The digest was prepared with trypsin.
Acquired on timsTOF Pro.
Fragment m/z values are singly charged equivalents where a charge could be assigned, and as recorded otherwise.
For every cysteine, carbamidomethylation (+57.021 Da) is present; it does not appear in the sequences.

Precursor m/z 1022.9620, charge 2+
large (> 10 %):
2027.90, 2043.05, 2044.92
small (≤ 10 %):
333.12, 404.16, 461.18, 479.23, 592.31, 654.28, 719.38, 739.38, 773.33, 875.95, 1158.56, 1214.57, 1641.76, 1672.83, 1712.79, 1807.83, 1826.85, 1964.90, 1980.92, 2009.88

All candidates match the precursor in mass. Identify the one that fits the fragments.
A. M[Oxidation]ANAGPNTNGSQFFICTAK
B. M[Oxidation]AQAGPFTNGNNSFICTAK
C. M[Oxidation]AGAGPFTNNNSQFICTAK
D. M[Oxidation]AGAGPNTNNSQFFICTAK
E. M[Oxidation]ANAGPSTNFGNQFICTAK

Best fit: A
b and y ions matched in the spectrum: 11 for A, 4 for B, 6 for C, 6 for D and 9 for E.

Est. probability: 99%
Peaks accounted for:
mz,ion
333.12,b3
404.16,b4
461.18,b5
479.23,y4
592.31,y5
739.38,y6
773.33,b8
1158.56,y10
1641.76,y15
1712.79,y16
1826.85,y17
2044.92,precursor